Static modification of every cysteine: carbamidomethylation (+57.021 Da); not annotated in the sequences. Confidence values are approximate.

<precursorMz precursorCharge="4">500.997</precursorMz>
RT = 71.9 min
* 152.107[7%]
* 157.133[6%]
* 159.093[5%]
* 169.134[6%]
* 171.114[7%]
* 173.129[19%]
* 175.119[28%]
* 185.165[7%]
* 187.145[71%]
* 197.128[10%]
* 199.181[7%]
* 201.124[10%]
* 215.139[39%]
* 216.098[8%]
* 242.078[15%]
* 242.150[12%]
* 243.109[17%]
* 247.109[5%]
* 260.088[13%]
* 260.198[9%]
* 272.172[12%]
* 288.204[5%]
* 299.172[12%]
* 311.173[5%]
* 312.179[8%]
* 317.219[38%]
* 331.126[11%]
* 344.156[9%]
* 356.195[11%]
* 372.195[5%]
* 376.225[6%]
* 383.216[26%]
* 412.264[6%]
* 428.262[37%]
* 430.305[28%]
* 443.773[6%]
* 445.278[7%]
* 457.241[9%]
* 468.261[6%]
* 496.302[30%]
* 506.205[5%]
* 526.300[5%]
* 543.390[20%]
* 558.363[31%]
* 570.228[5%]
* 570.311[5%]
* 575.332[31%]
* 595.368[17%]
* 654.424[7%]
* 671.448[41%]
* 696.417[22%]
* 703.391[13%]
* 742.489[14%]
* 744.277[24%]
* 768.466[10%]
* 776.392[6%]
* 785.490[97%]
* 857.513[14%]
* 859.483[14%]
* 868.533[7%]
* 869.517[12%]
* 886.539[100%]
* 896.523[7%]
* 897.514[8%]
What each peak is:
175.12: y1 +R
312.18: y2 +H
383.22: y3 +A
496.30: y4 +I
595.37: y5 +V
696.42: y6 +T
859.48: y7 +Y
744.28: b7
506.21: b10-H2O^2+
Rank 1: SSSHTEDPTSLYTVIAHR [0.90]
PTMs: none; Elemental formula: C85H133N25O31; Theoretical neutral mass: 1999.9599 Da; Intensity explained: 16%; Backbone bonds with an ion: 8 of 17; Organism: Bombyx mori; Residues whose order the peaks leave open: S1-D7, P8-L11
Looks chimeric with: ITNQLLGLK (2+, m/z 500.31): b2 215.14, y2 260.20, y3 317.22, y4 430.31, b4 457.24, y5 543.39, y6 671.45, y7 785.49, y8 886.54

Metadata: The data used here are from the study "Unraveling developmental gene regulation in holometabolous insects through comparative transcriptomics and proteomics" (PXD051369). Source species: Bombyx mori. Recorded for this sample: material: whole animal; time: pupa, day 3 post-pupation; stage: pupa. Protease: trypsin. MS instrument: Orbitrap Exploris 480 | fragmentation: HCD.